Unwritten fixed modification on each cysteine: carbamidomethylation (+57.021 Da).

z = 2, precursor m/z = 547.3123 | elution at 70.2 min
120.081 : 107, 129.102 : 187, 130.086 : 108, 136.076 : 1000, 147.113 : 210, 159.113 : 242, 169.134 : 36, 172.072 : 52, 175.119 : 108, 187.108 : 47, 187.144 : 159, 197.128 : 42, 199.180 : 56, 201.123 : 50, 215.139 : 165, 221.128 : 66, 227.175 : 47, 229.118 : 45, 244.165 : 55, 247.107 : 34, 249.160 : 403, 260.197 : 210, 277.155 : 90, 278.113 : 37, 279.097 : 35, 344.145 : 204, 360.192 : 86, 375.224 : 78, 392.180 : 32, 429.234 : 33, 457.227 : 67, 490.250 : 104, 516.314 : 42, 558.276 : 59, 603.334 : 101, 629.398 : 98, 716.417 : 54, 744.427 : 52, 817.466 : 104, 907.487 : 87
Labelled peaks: 147.113 (y(1)), 260.197 (y(2)), 375.224 (y(3)), 490.250 (y(4)), 603.334 (y(5)), 716.417 (y(6)), 817.466 (y(7)), 277.155 (b(2)), 129.102 (y(1)-H2O), 130.086 (y(1)-NH3), 360.192 (b(3)-H2O), 249.160 (a(2)), 187.144 (internal TL-CO), 197.128 (internal TL-H2O), 199.180 (internal LI-CO), 201.123 (internal ID-CO), 215.139 (internal TL), 227.175 (internal LI), 229.118 (internal ID), 344.145 (internal IDD), 457.227 (internal LIDD), 136.076 (Y immonium)
Best hit: LYTLIDDIK
Posterior probability: 0.99
Modified residues: none
Elemental formula: C51H84N10O16
Calculated monoisotopic mass: 1092.6067 Da
Error: +3.1 ppm
Explained intensity: 75%
Backbone bonds with an ion: 7 of 8
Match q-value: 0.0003
From protein: Transcription elongation factor GreA (greA, Q73J81)
Organism: Treponema denticola
Observed mass: 1092.610 Da
Residues the ladder does not order: L1-Y2
Further peaks fit a co-eluting peptide: SVYDLVLER (2+), giving 175.119 (y(1)), 187.108 (b(2)), 516.314 (y(4)), 629.398 (y(5)), 744.427 (y(6)), 907.487 (y(7))

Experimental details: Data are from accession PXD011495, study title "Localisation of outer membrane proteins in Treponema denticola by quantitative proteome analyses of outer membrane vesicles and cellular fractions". The specimen is from Treponema denticola ATCC 35405. Sample conditions: strain: ATCC 35405. enzyme=trypsin. MS instrument: Q Exactive.